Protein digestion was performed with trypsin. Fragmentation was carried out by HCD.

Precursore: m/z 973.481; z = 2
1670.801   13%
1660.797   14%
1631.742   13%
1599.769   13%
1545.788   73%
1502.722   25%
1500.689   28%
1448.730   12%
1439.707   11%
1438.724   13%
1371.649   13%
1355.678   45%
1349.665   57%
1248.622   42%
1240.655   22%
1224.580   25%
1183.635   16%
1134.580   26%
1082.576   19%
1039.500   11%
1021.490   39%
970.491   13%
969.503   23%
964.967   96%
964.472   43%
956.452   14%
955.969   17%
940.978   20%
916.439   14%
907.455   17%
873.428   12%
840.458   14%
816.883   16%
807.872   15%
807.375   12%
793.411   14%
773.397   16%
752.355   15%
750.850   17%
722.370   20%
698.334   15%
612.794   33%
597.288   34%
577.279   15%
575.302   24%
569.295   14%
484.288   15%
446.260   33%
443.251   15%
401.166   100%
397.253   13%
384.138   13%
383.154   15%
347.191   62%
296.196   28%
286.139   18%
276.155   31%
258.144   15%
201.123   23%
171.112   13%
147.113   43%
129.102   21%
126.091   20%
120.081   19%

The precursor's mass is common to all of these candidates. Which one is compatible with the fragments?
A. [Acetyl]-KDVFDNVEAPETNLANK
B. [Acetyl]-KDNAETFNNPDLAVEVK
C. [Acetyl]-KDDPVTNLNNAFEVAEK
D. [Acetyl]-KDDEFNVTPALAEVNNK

C, peptide [Acetyl]-KDDPVTNLNNAFEVAEK.

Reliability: high
Explained peaks:
Imm-F 120.08
y1-H2O 129.10
y1 147.11
b1 171.11
internal VT 201.12
a2 258.14
y2 276.16
b2 286.14
y3 347.19
b3-H2O 383.15
b3-NH3 384.14
b3 401.17
y4 446.26
a5 569.30
y5 575.30
b10(2+) 577.28
b5 597.29
b11(2+) 612.79
b6 698.33
y6 722.37
b13(2+) 750.85
y14(2+) 773.40
y7 793.41
y8 907.46
precursor-H2O(2+) 964.47
precursor-NH3(2+) 964.97
y9 1021.49
b9 1039.50
y10 1134.58
b11 1224.58
y11 1248.62
y12 1349.67
b12 1371.65
y13 1448.73
b13 1500.69
y14 1545.79
b14 1599.77
y15 1660.80
b15 1670.80